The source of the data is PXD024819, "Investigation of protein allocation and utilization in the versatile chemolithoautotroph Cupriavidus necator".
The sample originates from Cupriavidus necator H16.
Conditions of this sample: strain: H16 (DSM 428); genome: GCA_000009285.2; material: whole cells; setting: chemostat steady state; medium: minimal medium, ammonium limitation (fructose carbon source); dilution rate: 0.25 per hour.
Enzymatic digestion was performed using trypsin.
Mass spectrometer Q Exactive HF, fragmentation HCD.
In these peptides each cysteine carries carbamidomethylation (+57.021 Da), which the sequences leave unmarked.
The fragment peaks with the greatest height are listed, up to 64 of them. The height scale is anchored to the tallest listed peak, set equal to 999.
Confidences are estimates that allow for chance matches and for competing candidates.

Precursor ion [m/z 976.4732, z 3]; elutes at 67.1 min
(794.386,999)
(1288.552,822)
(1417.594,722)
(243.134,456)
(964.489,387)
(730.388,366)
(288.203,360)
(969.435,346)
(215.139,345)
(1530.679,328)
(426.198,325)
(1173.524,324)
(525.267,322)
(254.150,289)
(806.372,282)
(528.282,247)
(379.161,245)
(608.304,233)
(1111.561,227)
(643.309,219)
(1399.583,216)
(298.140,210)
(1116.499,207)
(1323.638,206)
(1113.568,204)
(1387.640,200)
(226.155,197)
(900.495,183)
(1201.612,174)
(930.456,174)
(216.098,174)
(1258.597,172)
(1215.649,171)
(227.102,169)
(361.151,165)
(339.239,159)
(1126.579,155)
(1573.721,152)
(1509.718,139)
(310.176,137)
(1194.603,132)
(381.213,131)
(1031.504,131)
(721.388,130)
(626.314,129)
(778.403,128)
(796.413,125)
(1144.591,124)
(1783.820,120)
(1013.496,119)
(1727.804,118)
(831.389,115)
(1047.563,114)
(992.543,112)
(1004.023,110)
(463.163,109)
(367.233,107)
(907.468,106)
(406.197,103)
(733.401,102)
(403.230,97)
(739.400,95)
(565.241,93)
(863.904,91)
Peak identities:
| m/z | ion |
|---|---|
| 215.139 | a2 |
| 227.102 | internal PE |
| 243.134 | b2 |
| 254.150 | internal GPV |
| 298.140 | internal PEA |
| 310.176 | y2 |
| 367.233 | internal IGPV |
| 381.213 | y3 |
| 406.197 | b3 |
| 426.198 | internal PEAQ |
| 525.267 | internal PEAQV |
| 528.282 | y4 |
| 626.314 | internal PEAQVT |
| 643.309 | y5 |
| 806.372 | y6 |
| 831.389 | b7 |
| 863.904 | y14++ |
| 930.456 | b8 |
| 969.435 | y7 |
| 1013.496 | b9-H2O |
| 1031.504 | b9 |
| 1116.499 | y8 |
| 1126.579 | b10-H2O |
| 1144.591 | b10 |
| 1173.524 | y9 |
| 1201.612 | b11 |
| 1288.552 | y10 |
| 1399.583 | y11-H2O |
| 1417.594 | y11 |
| 1530.679 | y12 |
| 1783.820 | y15 |
Likeliest peptide: ELYPEAQVTIGPVIEN(+0.98)GFYYDFAYK 0.98
PTMs: deamidation on N16
Explained intensity: 54%
Source protein: Threonine--tRNA ligase (thrS, Q0KBZ3)
Protein's organism: Cupriavidus necator
Neutral mass: 2926.398 Da
Order taken from the database: E1-L2, P4-Q7, P12-V13, Y24-K25